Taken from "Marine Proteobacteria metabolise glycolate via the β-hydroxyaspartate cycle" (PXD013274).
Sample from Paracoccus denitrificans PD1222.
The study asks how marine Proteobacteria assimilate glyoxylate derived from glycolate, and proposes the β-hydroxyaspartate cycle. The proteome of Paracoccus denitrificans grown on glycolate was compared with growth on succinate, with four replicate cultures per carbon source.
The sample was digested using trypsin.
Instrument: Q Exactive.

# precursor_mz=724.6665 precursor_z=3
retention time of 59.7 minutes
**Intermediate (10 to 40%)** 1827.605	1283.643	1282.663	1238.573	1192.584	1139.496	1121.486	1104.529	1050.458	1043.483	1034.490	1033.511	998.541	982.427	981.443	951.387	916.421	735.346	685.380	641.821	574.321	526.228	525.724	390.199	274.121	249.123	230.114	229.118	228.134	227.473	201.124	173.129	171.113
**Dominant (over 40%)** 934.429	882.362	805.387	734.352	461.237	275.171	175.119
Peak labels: 275.171 = y_3+, 390.199 = y_4+, 461.237 = y_5+, 574.321 = y_6+, 734.352 = y_7+, 805.387 = y_8+, 934.429 = y_9+, 1033.511 = y_10+, 1104.529 = y_11+, 229.118 = b_2+, 882.362 = b_8+, 981.443 = b_9+, 1139.496 = b_11+, 1238.573 = b_12+, 916.421 = y_9-H2O+, 1050.458 = b_10-H2O+, 525.724 = b_10-H2O++, 526.228 = b_10-NH3++, 1121.486 = b_11-H2O+, 201.124 = a_2+, 171.113 = AV internal, 228.134 = QV internal, 274.121 = C[+57.0215]I internal
Peptide: IDGDHESQVSAVEAC[+57.0215]IADGAK
Conf.: 99%
Calculated mass: 2170.9801 Da
Precursor error: -1.1 ppm
Matched intensity: 73%
Bonds covered: 12 of 20
Observed mass: 2170.978 Da